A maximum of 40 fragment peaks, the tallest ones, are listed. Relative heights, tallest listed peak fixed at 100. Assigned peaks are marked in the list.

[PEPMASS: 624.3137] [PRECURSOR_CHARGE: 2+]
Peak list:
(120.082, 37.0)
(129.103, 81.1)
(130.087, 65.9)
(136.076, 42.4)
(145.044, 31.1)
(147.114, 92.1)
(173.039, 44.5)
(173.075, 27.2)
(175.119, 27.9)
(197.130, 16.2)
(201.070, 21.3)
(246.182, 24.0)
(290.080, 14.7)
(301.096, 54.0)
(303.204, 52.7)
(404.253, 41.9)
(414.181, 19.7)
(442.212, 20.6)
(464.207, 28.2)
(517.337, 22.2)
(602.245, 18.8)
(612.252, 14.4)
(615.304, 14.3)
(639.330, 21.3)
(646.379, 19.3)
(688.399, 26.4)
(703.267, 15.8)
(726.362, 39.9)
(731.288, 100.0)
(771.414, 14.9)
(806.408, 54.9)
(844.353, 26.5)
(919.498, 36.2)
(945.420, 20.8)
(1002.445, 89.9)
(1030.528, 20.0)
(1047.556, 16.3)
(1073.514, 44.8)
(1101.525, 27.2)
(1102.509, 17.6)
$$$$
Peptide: no peptide assigned

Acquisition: Species: Arabidopsis thaliana. Conditions of this sample: strain: Col-0; genotype: wild type; material: seedlings (cotyledons); treatment: none (no lincomycin); time: 6 days after sowing; extract: soluble protein fraction. Enzyme: trypsin. The data come from Q Exactive.